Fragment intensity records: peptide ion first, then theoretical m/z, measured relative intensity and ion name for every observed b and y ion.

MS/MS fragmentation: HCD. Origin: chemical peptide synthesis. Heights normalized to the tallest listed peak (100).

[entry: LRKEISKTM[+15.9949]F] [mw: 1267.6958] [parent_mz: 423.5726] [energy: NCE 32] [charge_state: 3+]
m/z;height (%);ion
166.086;74;y1
199.647;7;b3²⁺
264.169;71;b4²⁺
270.192;26;b2
313.122;15;y2
320.711;33;b5²⁺
364.227;4;b6²⁺
398.287;64;b3
414.169;21;y3
428.274;38;b7²⁺
478.798;22;b8²⁺
527.330;100;b4
542.264;18;y4
552.316;15;b9²⁺
578.313;5;y9²⁺
629.296;78;y5
640.414;14;b5
727.446;9;b6
742.380;12;y6
855.541;10;b7

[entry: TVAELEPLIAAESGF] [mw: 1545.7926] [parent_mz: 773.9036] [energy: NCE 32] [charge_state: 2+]
m/z;height (%);ion
166.086;100;y1
201.123;62;b2
223.108;62;y2
272.160;24;b3
310.140;53;y3
401.203;32;b4
439.182;11;y4
510.219;9;y5
514.287;19;b5
581.257;21;y6
643.330;29;b6
740.383;12;b7
853.467;47;b8
904.477;17;y9
966.551;22;b9
1037.588;11;b10
1108.625;4;b11

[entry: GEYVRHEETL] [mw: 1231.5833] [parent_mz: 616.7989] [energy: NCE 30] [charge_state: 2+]
m/z;height (%);ion
132.102;8;y1
187.071;13;b2
233.150;23;y2
350.135;13;b3
362.192;2;y3
371.685;6;b6²⁺
436.206;34;b7²⁺
442.235;2;y7²⁺
449.203;5;b4
500.728;100;b8²⁺
523.767;18;y8²⁺
551.252;60;b9²⁺
588.288;3;y9²⁺
605.304;18;b5
628.294;7;y5
742.363;21;b6
784.395;18;y6
871.406;17;b7
883.463;15;y7
1000.448;22;b8
1046.526;15;y8
1101.496;3;b9

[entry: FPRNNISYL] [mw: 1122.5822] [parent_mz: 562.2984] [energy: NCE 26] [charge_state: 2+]
m/z;height (%);ion
132.102;16;y1
295.165;62;y2
315.161;3;b5²⁺
371.703;11;b6²⁺
382.197;9;y3
401.230;8;b3
415.219;20;b7²⁺
488.764;5;y8²⁺
496.751;12;b8²⁺
515.273;1;b4
629.315;14;b5
742.399;50;b6
829.432;100;b7
976.521;6;y8
992.495;36;b8

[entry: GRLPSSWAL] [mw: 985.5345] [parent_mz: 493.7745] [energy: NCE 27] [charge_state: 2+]
m/z;height (%);ion
132.102;48;y1
203.139;51;y2
214.130;2;b2
327.214;5;b3
389.218;3;y3
392.709;23;b7²⁺
428.227;54;b8²⁺
511.299;10;b5
598.331;31;b6
660.335;2;y6
773.419;1;y7
784.410;100;b7
855.447;87;b8

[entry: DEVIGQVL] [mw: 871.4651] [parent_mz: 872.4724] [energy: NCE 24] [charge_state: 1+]
m/z;height (%);ion
231.170;5;y2
245.077;6;b2
344.145;47;b3
359.229;9;y3
416.250;14;y4
457.229;33;b4
514.251;11;b5
529.334;28;y5
628.403;7;y6
642.309;60;b6
741.378;100;b7

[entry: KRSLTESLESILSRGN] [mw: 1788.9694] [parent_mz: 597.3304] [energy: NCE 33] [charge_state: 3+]
m/z;height (%);ion
133.061;18;y1
190.082;2;y2
273.653;3;y5²⁺
285.203;1;b2
346.183;7;y3
358.208;6;b6²⁺
401.725;18;b7²⁺
433.215;56;y4
458.267;18;b8²⁺
485.319;3;b4
522.788;23;b9²⁺
546.299;100;y5
566.304;23;b10²⁺
586.367;5;b5
622.846;7;b11²⁺
659.383;27;y6
679.388;3;b12²⁺
715.410;15;b6
746.416;73;y7
800.954;2;b14²⁺
802.442;16;b7
829.465;2;b15²⁺
875.458;36;y8
915.526;14;b8
988.542;3;y9
1044.568;7;b9
1131.600;4;b10

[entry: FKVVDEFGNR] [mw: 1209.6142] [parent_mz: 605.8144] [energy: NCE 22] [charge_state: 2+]
m/z;height (%);ion
175.119;3;y1
276.171;100;b2
289.162;2;y2
346.183;8;y3
375.239;43;b3
468.233;1;y8²⁺
474.307;18;b4
493.252;12;y4
532.280;28;y9²⁺
589.334;27;b5
622.294;36;y5
718.377;5;b6
737.321;32;y6
836.390;53;y7
865.445;2;b7
935.458;86;y8
1036.510;1;b9